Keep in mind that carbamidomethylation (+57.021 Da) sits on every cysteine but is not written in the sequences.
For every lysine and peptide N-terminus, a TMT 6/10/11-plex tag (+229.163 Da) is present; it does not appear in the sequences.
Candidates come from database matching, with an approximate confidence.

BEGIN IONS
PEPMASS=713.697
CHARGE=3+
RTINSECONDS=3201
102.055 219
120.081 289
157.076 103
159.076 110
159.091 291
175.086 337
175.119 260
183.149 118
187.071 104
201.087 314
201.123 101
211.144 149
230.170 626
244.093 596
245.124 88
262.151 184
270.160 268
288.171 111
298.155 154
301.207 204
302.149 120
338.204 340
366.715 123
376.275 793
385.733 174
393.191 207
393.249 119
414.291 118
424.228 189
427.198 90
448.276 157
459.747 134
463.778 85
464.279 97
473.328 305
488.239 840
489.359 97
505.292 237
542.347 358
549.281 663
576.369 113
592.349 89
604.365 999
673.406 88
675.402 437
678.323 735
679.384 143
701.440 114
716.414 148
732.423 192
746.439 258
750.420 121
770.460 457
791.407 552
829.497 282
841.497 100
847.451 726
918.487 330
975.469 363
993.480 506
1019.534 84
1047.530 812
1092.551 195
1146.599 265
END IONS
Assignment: AFGVAGDAEVW[Oxidation]LEGVMSR (confident)
PTMs: oxidation on W11 | Calculated monoisotopic mass: 2138.0669 Da | Explained intensity: 66% | Organism: Oceanidesulfovibrio marinus | Residues the ladder does not order: G14-V15
Annotated peaks: 102.06 immonium E | 120.08 immonium F | 159.08 int. DA-CO | 159.09 immonium W | 175.12 y1 | 187.07 int. DA | 201.09 int. AE | 230.17 whole tag | 244.09 int. AGD | 245.12 y2-NH3 | 262.15 y2 | 301.21 b1 | 302.15 int. VW[Oxidation] | 393.19 y3 | 448.28 b2 | 488.24 y8-H2O++ | 505.29 b3 | 549.28 y5 | 576.37 a4 | 604.37 b4 | 675.40 b5 | 678.32 y6 | 732.42 b6 | 791.41 y7 | 847.45 b7 | 918.49 b8 | 975.47 y8-H2O | 993.48 y8 | 1019.53 a9 | 1047.53 b9 | 1092.55 y9 | 1146.60 b10

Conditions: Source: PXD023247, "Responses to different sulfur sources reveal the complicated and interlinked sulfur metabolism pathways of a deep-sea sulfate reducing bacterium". organism=Oceanidesulfovibrio marinus. Experimental condition: run type: fraction series; strain: CS1; material: cells. Protease: trypsin. Mass spectrometer: Q Exactive Plus. Fragmentation method: HCD.